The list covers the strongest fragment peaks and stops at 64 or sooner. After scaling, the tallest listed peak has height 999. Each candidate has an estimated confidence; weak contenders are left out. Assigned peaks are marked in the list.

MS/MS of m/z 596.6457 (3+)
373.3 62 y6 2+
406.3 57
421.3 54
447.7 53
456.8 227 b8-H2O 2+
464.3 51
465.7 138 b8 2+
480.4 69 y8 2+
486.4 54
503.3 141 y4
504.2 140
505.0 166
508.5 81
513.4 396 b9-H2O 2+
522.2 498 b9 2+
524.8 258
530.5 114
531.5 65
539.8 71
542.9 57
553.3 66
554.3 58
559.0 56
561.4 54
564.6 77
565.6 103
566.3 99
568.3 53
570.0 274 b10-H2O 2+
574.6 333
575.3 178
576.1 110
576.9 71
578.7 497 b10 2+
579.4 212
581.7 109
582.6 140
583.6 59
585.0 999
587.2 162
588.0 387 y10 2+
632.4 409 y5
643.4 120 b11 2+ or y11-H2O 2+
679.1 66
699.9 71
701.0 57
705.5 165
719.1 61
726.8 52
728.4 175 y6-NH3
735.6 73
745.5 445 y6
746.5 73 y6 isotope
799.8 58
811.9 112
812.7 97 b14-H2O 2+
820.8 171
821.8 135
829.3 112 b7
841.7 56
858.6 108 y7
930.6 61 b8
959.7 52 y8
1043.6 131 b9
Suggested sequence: EARQESQTLIENAK(+43.01)K
Estimated probability: 0.85
Also possible: something else (confidence 0.15)
Theoretical neutral mass: 1786.9173 Da
Intensity explained: 46%
Bonds covered: 6 of 14
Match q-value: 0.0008
Organism: Bacillus subtilis
Neutral mass: 1786.915 Da

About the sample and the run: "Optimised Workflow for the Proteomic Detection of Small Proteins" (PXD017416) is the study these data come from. Source species: Bacillus subtilis subsp. subtilis str. 168. Sample details: strain: 168 trp+; material: cells; extract: Lys-C digest; method: LTQ Orbitrap Elite, CID. The method of fragmentation was CID. MS2 resolution: low (0.5 m/z tolerance).